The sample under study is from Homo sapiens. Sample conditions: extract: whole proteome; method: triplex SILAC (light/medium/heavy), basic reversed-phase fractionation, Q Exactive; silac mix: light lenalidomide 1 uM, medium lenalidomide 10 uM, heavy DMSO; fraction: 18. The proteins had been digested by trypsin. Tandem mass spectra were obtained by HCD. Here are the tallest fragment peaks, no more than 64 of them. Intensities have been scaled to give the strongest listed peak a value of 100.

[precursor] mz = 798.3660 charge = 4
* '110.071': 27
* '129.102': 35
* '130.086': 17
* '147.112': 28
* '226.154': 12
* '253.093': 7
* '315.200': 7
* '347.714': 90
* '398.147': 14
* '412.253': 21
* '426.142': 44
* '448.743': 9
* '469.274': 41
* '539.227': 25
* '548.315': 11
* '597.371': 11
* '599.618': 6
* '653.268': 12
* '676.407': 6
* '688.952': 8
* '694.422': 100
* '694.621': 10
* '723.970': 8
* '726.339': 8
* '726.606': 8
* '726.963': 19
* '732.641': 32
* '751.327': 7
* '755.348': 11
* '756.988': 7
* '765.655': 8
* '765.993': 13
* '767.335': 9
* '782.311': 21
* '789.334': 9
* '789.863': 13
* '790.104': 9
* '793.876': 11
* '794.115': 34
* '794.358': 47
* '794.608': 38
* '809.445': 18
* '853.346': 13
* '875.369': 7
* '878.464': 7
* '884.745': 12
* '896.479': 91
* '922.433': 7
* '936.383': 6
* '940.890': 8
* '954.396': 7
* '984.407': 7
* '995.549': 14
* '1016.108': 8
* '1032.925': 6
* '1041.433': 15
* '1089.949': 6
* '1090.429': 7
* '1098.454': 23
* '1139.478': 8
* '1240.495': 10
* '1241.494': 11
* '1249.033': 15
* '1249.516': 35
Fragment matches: immonium H = 110.071, y1-18 = 129.102, y1-17 = 130.086, y1 = 147.112, PK internal = 226.154, DH internal = 253.093, y3 = 315.200, y7^2+ = 347.714, a3 = 398.147, y4 = 412.253, b3 = 426.142, y9^2+ = 448.743, y5 = 469.274, b4 = 539.227, PKGPPA internal = 548.315, y6 = 597.371, b5 = 653.268, y7 = 694.422, b18^3+ = 694.621, b19^3+ = 732.641, b20^3+ = 765.655, b20^3+ isotope = 765.993, b13^2+ = 767.335, b6 = 782.311, precursor-17^4+ = 794.115, y8 = 809.445, b7 = 853.346, b15^2+ = 875.369, y9-18 = 878.464, y25^3+ = 884.745, y9 = 896.479, y26^3+ = 922.433, b8-18 = 936.383, b16^2+ = 940.890, b8 = 954.396, b17^2+ = 984.407, y10 = 995.549, b18-17^2+ = 1032.925, b18^2+ = 1041.433, b19-17^2+ = 1089.949, b19^2+ = 1098.454, b10 = 1139.478, b22-17^2+ = 1240.495, b22^2+ = 1249.033
Shortlist: {"[+42.0106]-MDHLNEATQGKEHSEMSNNVSDPKGPPAK": "high, 99%"}
Backbone bonds with an ion: 21 of 28; From protein: DNA-binding protein SATB1 (SATB1, Q01826); Taxon: Homo sapiens; Measured neutral mass: 3189.435 Da